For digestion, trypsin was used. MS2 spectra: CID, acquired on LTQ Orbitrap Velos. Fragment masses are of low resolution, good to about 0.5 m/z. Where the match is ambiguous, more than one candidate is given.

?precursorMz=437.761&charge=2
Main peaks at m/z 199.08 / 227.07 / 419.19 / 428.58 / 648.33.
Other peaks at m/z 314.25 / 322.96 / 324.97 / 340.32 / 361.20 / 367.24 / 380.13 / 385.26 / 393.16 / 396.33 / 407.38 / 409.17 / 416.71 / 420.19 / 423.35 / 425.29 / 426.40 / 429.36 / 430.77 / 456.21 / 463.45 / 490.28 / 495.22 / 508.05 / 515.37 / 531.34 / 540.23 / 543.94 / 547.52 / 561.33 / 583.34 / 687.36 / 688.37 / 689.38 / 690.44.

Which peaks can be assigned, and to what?
a2 at 199.08 | b2 at 227.07 | b3 at 314.25 | b4-H2O at 367.24 | b4 at 385.26 | y3 at 419.19 | y3 isotope at 420.19 | precursor-H2O(2+) at 428.58 | b5 at 456.21 | y4 at 490.28 | y5 at 561.33 | y6 at 648.33

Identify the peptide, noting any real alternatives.
LISAAPFR
Posterior probability: 98%

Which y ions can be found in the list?
y3, y4, y5 and y6.